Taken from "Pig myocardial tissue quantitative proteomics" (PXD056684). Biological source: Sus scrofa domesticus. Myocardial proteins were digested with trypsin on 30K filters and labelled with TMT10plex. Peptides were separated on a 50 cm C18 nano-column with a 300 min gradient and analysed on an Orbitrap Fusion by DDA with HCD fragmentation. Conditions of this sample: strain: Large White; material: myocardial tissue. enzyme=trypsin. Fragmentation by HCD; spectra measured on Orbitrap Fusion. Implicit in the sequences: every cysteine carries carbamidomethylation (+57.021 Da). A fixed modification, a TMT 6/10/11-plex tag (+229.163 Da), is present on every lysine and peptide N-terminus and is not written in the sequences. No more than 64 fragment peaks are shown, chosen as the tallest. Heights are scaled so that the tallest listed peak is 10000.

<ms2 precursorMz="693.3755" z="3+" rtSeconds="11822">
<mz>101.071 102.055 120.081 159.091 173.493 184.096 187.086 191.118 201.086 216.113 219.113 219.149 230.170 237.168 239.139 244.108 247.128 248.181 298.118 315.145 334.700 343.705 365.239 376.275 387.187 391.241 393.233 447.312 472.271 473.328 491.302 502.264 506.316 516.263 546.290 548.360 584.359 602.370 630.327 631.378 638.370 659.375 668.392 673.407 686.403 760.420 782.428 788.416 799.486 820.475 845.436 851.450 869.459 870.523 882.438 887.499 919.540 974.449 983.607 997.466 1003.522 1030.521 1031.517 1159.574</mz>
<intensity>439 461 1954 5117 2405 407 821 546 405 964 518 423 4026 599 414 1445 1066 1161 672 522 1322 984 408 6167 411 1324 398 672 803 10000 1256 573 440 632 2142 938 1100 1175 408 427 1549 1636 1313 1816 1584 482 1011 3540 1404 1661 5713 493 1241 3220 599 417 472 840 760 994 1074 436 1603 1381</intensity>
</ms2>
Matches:
1) MGQLEGWQVFAEPK, 99%
Modified residues: only the fixed ones; Molecular formula: C90[13C]8H150N20[15N]2O25S; Precursor mass error: -1.2 ppm; Bond coverage: 11 of 13; Organism: Sus scrofa; Order taken from the database: M1-Q3
Interpreted peaks: 376.28 is y1, 473.33 is y2, 237.17 is y2^2, 602.37 is y3, 673.41 is y4, 820.48 is y5, 919.54 is y6, 546.29 is b3, 659.38 is b4, 788.42 is b5, 845.44 is b6, 1031.52 is b7, 1159.57 is b8, 584.36 is y3-18, 631.38 is a4, 760.42 is a5, 1003.52 is a7, 191.12 is internal FA-28, 201.09 is internal AE, 216.11 is internal GW-28, 219.11 is internal FA, 244.11 is internal GW, 315.15 is internal WQ, 101.07 is immonium Q, 102.06 is immonium E, 120.08 is immonium F, 159.09 is immonium W, 230.17 is cleaved tag